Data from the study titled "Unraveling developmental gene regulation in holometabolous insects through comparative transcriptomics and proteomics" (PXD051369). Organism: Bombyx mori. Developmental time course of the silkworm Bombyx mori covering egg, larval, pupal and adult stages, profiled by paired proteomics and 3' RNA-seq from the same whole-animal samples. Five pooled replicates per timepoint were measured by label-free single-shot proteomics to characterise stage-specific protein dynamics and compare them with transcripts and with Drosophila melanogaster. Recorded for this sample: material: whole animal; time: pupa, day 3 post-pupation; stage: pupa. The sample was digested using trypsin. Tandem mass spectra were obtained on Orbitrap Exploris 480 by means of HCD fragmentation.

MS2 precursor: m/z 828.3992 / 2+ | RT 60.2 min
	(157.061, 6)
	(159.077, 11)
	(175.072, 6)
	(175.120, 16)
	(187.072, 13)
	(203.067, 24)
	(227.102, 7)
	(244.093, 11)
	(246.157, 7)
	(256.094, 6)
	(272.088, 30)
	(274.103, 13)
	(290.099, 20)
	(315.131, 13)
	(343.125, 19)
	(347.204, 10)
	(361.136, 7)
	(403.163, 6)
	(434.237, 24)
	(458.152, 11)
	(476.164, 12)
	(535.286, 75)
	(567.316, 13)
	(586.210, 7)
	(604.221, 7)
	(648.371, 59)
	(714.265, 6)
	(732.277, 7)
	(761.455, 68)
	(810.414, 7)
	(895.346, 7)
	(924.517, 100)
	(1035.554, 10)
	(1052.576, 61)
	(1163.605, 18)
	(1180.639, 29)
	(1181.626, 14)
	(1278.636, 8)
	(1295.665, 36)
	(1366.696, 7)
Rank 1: SDSADQQYLITSTAR (99%)
Mods: none; Monoisotopic mass: 1654.7798 Da; Bond coverage: 13 of 14; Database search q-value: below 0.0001
Identified fragments: 924.517 [y8] | 535.286 [y5] | 761.455 [y7] | 1052.576 [y9] | 648.371 [y6] | 1295.665 [y11] | 272.088 [b3-H2O] | 1180.639 [y10] | 203.067 [b2] | 434.237 [y4] | 290.099 [b3] | 343.125 [b4-H2O] | 1163.605 [y10-NH3] | 175.120 [y1] | 274.103 [int. DSA] | 187.072 [int. AD] | 315.131 [int. ADQ] | 476.164 [b5] | 244.093 [int. DQ] | 159.077 [int. SA] | 458.152 [b5-H2O] | 1035.554 [y9-NH3] | 347.204 [y3] | 1278.636 [y11-NH3] | 1366.696 [y12] | 604.221 [b6] | 732.277 [b7] | 246.157 [y2] | 586.210 [b6-H2O] | 895.346 [b8] | 361.136 [b4] | 175.072 [a2] | 256.094 [int. DSA-H2O] | 714.265 [b7-H2O]